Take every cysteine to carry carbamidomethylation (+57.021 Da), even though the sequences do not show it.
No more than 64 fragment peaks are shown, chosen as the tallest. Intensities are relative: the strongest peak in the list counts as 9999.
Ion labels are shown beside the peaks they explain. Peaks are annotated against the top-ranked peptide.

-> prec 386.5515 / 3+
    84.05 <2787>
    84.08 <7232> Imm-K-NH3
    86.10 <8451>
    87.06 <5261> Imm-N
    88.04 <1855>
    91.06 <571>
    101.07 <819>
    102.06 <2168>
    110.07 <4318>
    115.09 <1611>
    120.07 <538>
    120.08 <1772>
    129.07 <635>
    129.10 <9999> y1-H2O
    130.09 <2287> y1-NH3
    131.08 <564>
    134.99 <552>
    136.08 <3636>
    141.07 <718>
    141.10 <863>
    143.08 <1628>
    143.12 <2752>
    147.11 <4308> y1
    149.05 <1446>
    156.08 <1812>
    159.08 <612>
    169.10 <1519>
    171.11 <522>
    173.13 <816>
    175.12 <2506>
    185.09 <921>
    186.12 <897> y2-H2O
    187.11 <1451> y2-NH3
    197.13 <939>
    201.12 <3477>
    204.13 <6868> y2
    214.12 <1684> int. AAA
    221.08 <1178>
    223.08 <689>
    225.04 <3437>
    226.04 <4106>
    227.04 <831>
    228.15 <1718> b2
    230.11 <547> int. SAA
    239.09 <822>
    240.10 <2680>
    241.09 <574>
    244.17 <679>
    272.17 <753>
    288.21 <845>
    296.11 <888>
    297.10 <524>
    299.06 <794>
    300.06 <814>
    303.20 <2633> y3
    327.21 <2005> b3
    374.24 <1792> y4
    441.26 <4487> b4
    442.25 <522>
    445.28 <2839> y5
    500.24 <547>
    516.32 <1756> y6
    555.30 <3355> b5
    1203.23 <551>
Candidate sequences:
* RAVNNSAAAVGK: confident, 99%
Modified residues: none | Elemental formula: C47H84N18O16 | Monoisotopic mass: 1156.6313 Da | Precursor error: +1.2 ppm | Backbone bonds with an ion: 10 of 11 | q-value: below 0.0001 | Species: Danio rerio | Neutral mass: 1156.633 Da | Stretches of unproven order: R1-A2

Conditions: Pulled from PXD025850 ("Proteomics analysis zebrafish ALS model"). The sample material stems from Danio rerio. Larvae lysed, TCA/acetone precipitation, urea, DTT reduction, iodoacetamide alkylation, trypsin digestion, C18 ZipTip cleanup; Easy-nLC II nanoLC on C18 column coupled to Q Exactive, data-dependent top17, 140 min gradient. Conditions of this sample: material: whole larvae; time: 6 days post fertilization. Proteolysis was carried out with trypsin. Which instrument? Q Exactive.